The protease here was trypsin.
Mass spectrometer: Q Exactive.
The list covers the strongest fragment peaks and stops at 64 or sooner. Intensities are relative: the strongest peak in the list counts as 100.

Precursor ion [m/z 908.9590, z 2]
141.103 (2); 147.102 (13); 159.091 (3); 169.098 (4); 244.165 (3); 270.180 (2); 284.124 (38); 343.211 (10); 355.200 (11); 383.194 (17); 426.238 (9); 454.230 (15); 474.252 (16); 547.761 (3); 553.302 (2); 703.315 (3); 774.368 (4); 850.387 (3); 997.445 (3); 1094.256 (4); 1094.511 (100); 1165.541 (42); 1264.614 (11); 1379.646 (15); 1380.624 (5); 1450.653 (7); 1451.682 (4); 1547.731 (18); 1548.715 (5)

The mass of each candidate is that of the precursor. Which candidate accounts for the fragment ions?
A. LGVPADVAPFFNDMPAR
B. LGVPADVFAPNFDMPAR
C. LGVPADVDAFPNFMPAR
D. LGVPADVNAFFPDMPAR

Pick A, LGVPADVAPFFNDMPAR.

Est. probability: 99%
Identified fragments:
int PA-CO: 141.103
int PA: 169.098
b3: 270.180
int PAD: 284.124
y3: 343.211
int VPAD: 383.194
int PADVA: 454.230
y4: 474.252
y9(2+): 547.761
b6: 553.302
y6: 703.315
y14(2+): 774.368
y7: 850.387
y8: 997.445
y9: 1094.511
y10: 1165.541
y11: 1264.614
y12: 1379.646
y13: 1450.653
y14: 1547.731